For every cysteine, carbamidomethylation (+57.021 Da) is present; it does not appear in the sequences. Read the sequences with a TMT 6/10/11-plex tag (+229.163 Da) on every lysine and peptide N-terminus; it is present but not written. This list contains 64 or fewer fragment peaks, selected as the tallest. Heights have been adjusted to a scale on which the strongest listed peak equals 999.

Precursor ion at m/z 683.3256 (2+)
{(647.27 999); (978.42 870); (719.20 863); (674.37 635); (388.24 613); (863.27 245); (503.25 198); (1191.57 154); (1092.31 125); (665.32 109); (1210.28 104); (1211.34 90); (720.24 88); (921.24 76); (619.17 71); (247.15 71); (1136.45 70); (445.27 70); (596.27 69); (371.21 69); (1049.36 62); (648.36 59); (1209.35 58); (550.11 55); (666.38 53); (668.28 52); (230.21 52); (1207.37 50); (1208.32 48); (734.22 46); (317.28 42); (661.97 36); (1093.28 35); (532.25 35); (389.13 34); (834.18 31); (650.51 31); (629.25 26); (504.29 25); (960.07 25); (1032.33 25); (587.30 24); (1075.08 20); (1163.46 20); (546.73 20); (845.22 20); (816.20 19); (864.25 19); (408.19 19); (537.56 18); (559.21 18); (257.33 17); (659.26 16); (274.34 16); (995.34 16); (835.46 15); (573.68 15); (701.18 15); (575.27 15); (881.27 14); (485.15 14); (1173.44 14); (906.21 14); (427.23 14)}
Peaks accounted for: 388.24 [y3] | 503.25 [y4] | 719.20 [y6] | 834.18 [y7] | 921.24 [y8] | 1049.36 [y9] | 317.28 [b1] | 445.27 [b2] | 532.25 [b3] | 647.27 [b4] | 734.22 [b5] | 863.27 [b6] | 978.42 [b7] | 1092.31 [b8] | 1191.57 [b9] | 371.21 [y3-NH3] | 1032.33 [y9-NH3] | 629.25 [b4-H2O] | 619.17 [a4] | 1163.46 [a9] | 674.37 [parent-H2O(2+)] | 389.13 [y3 iso1] | 648.36 [b4 iso1] | 720.24 [y6 iso1] | 864.25 [b6 iso1] | 1093.28 [b8 iso1]
Best candidate: SQSDSEDNVR - confident
PTMs: only the fixed ones
Explained intensity: 80%
Protein: GRIP and coiled-coil domain-containing protein 2 (Gcc2, Q8CHG3)
Taxon: Mus musculus
Measured neutral mass: 1364.637 Da

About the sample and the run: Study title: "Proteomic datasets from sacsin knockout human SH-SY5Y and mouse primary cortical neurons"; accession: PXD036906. The sample under study is from Mus musculus. The proteins underwent trypsin digestion. The peptide ions were fragmented by CID. Expect fragment mass errors of up to 0.5 m/z.